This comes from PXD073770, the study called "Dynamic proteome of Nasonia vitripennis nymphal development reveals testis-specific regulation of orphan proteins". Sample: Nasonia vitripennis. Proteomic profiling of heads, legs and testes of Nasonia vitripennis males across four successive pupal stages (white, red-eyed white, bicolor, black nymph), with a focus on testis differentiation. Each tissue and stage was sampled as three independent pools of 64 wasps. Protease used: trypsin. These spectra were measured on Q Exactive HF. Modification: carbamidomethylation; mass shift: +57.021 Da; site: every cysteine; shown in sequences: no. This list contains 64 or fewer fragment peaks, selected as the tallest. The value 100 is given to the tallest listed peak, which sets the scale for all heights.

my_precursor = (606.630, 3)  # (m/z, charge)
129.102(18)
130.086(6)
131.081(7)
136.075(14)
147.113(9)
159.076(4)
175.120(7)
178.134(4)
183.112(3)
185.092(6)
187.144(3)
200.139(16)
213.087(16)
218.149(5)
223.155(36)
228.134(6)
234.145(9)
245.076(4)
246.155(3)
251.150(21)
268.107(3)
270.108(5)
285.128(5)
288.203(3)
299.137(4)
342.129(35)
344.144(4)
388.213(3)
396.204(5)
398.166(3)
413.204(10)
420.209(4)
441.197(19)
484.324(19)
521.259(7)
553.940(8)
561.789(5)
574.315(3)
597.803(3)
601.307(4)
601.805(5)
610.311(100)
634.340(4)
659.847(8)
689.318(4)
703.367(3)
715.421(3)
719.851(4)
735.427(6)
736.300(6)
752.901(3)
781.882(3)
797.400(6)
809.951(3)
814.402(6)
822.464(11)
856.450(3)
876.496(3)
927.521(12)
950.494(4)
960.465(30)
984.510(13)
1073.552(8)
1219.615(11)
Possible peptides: {"SAPDEVPGDQSGGHPVIR": "confident, 99%"}
Mods: none
Elemental formula: C76H120N24O28
Theoretical neutral mass: 1816.8704 Da
Matched intensity: 45%
From protein: Cleavage stimulation factor subunit 1 (A0A7M7PVQ8)
Measured neutral mass: 1816.868 Da
Order not fixed by the main ion series: S1-A2, D4-E5, G8-Q10, G12-H14, P15-V16
What each peak is:
- a2, 131.081
- b2, 159.076
- y1, 175.120
- a3, 228.134
- int PGD, 270.108
- y2, 288.203
- int PDE, 342.129
- int DEV, 344.144
- int PGDQ, 398.166
- int PDEV, 441.197
- y4, 484.324
- y16^3+, 553.940
- y11^2+, 561.789
- y12-H2O^2+, 601.307
- y12-NH3^2+, 601.805
- y12^2+, 610.311
- y13^2+, 659.847
- y7, 735.427
- y15^2+, 781.882
- y8, 822.464
- y12, 1219.615